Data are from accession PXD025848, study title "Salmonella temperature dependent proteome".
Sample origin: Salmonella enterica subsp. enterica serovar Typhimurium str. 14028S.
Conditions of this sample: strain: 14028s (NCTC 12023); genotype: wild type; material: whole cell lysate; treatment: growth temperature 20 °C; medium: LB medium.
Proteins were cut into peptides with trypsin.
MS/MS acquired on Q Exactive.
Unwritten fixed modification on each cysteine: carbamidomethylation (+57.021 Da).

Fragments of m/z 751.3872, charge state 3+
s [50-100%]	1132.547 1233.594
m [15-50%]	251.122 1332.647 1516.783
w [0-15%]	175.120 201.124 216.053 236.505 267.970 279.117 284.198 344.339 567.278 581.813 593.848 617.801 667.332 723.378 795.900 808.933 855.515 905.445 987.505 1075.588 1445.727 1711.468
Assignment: MFTGSIVALVTPMDEKGNVSR (0.90)
PTMs: none
Theoretical neutral mass: 2251.1341 Da
Error: +2.5 ppm
Explained intensity: 77%
Cleavages seen: 7 of 20
Measured neutral mass: 2251.140 Da
Stretches of unproven order: M1-F2, T3-V7, P12-S20
Peak labels: y1 = 175.120, internal SI = 201.124, a2 = 251.122, b2 = 279.117, internal IVA = 284.198, y13++ = 723.378, y10 = 1132.547, y11 = 1233.594, y12 = 1332.647, y13 = 1445.727, y14 = 1516.783